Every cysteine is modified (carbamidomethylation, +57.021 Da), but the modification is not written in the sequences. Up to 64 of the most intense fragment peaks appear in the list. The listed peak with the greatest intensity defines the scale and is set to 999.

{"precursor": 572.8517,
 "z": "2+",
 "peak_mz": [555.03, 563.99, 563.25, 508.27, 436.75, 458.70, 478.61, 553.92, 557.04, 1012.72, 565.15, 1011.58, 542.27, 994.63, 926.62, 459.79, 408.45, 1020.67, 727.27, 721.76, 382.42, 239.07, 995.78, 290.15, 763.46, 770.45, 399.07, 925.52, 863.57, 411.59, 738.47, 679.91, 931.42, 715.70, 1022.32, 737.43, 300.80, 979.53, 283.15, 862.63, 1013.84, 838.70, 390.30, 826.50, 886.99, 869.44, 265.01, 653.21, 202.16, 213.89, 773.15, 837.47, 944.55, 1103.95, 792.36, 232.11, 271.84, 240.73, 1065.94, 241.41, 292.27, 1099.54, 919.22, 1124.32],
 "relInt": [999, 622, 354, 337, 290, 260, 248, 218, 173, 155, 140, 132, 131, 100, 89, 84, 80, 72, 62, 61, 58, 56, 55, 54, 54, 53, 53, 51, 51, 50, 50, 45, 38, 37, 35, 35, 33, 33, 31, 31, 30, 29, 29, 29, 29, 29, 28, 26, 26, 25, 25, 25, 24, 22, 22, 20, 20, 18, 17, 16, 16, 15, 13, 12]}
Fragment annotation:
- 563.99: parent-H2O²⁺
- 1012.72: y9
- 994.63: b9
- 408.45: b4
- 382.42: y3
- 995.78: b9 iso1
- 290.15: b3-NH3
- 763.46: b7
- 862.63: b8
- 1013.84: y9 iso1
- 838.70: y7
- 390.30: b4-H2O
- 202.16: b2-H2O
Assignment: K[Label:2H(4)]SSTPEEVK[Label:2H(4)]K[Label:2H(4)] (99%)
Modifications: a SILAC label on K1, a SILAC label on K9 and a SILAC label on K10 | Molecular formula: C48H73[2H]12N13O18 | Monoisotopic mass: 1143.6889 Da | Mass error: -0.0 ppm | Cleavages seen: 6 of 9 | Protein match: Cofilin-1 (CFL1, P23528) | Protein positions: 22-31 | Taxon: Homo sapiens | Neutral mass: 1143.689 Da | Residues whose order the peaks leave open: P5-E7

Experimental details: The origin of the sample is Homo sapiens. Experimental condition: strain: Flp-In T-REx 293; material: cells; time: 3 h induction. Proteins were digested with trypsin. Data acquired on LTQ Orbitrap Elite. MS2 resolution: low (0.5 m/z tolerance).